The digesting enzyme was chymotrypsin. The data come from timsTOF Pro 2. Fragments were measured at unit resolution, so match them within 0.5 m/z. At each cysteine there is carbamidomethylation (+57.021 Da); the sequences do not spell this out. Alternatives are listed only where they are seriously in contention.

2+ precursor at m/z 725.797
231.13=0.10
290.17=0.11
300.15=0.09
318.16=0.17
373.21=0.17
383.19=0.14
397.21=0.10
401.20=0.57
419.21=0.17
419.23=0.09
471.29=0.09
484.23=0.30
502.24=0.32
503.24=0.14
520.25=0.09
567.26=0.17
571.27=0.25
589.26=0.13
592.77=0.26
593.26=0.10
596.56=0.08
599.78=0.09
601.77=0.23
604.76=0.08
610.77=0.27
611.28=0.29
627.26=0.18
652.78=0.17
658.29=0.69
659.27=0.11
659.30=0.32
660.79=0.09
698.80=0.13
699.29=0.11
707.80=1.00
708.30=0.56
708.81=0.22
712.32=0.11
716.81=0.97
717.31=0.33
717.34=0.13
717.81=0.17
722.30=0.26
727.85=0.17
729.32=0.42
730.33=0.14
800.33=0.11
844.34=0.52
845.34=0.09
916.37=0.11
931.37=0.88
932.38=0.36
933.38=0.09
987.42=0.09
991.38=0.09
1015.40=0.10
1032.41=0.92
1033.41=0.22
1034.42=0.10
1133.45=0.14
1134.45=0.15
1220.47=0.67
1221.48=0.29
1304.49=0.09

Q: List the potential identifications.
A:
- TESTTSDASEHASQ (confident, 99%)

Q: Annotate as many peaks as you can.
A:
571.27  y5
658.29  y6 +S
729.32  y7 +A
844.34  y8 +D
931.37  y9 +S
1032.41  y10 +T
1133.45  y11 +T
567.26  y11²⁺
1220.47  y12 +S
610.77  y12²⁺
231.13  b2 +TE
318.16  b3 +S
419.21  b4 +T
520.25  b5 +T
722.30  b7 +SD
1304.49  b13
652.78  b13²⁺
712.32  y7-NH3
1015.40  y10-NH3
300.15  b3-H2O
401.20  b4-H2O
502.24  b5-H2O
589.26  b6-H2O
991.38  b10-H2O
290.17  a3
716.81  parent-H2O²⁺
503.24  b5-H2O iso1
659.27  y6 iso1
730.33  y7 iso1
845.34  y8 iso1
932.38  y9 iso1
1033.41  y10 iso1
1221.48  y12 iso1

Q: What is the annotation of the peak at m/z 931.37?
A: Ion y9 is the peak at m/z 931.37: the last 9 residues (SDASEHASQ), charge 1+.